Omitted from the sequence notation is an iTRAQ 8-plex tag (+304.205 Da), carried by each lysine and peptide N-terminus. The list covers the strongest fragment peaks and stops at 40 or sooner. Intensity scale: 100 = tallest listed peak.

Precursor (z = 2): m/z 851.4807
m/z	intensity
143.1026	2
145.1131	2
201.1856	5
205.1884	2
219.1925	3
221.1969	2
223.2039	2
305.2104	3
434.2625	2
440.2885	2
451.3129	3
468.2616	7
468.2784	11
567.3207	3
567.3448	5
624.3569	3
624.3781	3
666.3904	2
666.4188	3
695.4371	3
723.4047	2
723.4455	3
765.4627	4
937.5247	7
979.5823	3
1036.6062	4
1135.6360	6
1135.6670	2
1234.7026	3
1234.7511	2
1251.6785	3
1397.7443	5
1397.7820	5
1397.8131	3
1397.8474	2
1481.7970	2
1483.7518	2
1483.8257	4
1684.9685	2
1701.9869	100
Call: YVGVVDVTNK
Reliability: very high
Other candidates: none found
Mods: only the fixed ones; Theoretical neutral mass: 1700.9922 Da; Backbone bonds with an ion: 7 of 9; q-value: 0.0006; Order not fixed by the main ion series: V5-D6, T8-N9
Matched peaks: {"440.2885": "a(1)", "451.3129": "y(1)", "468.2784": "b(1)", "567.3448": "b(2)", "624.3569": "b(3)", "666.4188": "y(3)", "695.4371": "a(4)", "723.4455": "b(4)", "765.4627": "y(4)", "937.5247": "b(6)", "979.5823": "y(6)", "1036.6062": "b(7)", "1135.6670": "y(8)", "1234.7511": "y(9)", "1251.6785": "b(9)"}

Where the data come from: Biological source: Arachis hypogaea. Sample conditions: run type: fraction series; material: shell; extract: high-pH reversed-phase peptide fraction; itraq channels: mixed treatment conditions. Cleavage enzyme: trypsin. Instrument | TripleTOF 5600.